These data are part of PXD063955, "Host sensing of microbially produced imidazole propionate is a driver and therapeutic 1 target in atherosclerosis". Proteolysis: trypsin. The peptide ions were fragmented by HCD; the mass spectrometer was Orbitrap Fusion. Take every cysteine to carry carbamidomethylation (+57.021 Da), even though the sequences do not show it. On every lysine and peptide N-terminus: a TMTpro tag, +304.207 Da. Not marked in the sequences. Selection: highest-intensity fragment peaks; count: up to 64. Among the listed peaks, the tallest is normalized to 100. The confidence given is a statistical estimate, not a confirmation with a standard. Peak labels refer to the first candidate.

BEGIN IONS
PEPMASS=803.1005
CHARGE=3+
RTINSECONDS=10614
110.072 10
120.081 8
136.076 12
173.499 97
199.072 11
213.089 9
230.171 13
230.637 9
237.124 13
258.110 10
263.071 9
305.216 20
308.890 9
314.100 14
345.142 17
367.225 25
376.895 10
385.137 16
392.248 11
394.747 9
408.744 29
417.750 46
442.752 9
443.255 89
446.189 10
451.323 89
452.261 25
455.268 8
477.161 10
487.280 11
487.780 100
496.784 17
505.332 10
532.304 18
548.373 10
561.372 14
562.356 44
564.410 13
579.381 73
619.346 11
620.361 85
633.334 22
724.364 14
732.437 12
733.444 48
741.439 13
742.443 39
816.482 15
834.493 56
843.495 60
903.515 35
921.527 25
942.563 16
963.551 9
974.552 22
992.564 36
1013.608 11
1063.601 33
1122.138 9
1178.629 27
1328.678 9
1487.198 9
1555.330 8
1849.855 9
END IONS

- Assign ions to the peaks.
  y(1)+ 451.323 | y(2)+ 579.381 | y(3)+ 742.443 | y(4)+ 843.495 | y(5)+ 942.563 | y(6)+ 1013.608 | b(1)+ 392.248 | b(2)+ 505.332 | b(3)+ 620.361 | b(4)+ 733.444 | b(5)+ 834.493 | b(6)+ 921.527 | b(7)+ 992.564 | b(8)+ 1063.601 | b(9)+ 1178.629 | y(2)-H2O+ 561.372 | y(2)-NH3+ 562.356 | b(5)-H2O+ 816.482 | b(6)-H2O+ 903.515 | b(7)-H2O+ 974.552 | int AAD 258.110 | int SAAD 345.142 | int IDIT 443.255 | immonium Y 136.076 | whole tag 305.216

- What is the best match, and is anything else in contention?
  SIDITSAADSEAVTYQK (99%)

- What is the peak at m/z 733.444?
  m/z 733.444 is labelled b(4)+, which refers to the first 4 residues (SIDI), charge 1+.

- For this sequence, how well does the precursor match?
  The m/z calculates to 803.0998, so the error is +0.9 ppm.

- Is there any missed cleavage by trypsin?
  No site was missed.

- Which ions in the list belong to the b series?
  b1, b2, b3, b4, b5, b6, b7, b8 and b9.